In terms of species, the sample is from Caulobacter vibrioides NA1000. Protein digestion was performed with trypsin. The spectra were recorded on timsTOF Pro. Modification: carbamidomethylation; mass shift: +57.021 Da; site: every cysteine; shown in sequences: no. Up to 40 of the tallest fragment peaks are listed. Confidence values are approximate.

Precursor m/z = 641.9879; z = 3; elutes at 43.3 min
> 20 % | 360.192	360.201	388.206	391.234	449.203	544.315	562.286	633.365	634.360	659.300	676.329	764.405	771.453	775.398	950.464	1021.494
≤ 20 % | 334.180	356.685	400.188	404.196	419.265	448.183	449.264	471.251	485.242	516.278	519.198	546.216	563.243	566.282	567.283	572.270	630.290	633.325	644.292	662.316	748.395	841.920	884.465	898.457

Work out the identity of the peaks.
| m/z | ion |
|---|---|
| 391.234 | y3 |
| 633.365 | y5 |
| 764.405 | y6 |
| 950.464 | y8 |
| 1021.494 | y9 |
| 562.286 | b5 |
| 676.329 | b6 |
| 775.398 | b7 |
| 566.282 | y10-H2O 2+ |
| 659.300 | b6-NH3 |
| 449.203 | YGLD internal |

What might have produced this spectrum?
IYGLDNVQAGEMLEFPK
Confidence: confident, 99%
Lower-ranked matches: none

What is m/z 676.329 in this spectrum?
Assignment for m/z 676.329: b6, i.e. the first 6 residues (IYGLDN), charge 1+.

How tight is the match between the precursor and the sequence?
Theoretical m/z = 641.9889, thus error = -1.5 ppm.

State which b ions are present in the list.
b5, b6 and b7.

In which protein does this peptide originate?
ATP synthase subunit alpha (atpA, B8H5I2), residues 41 to 57.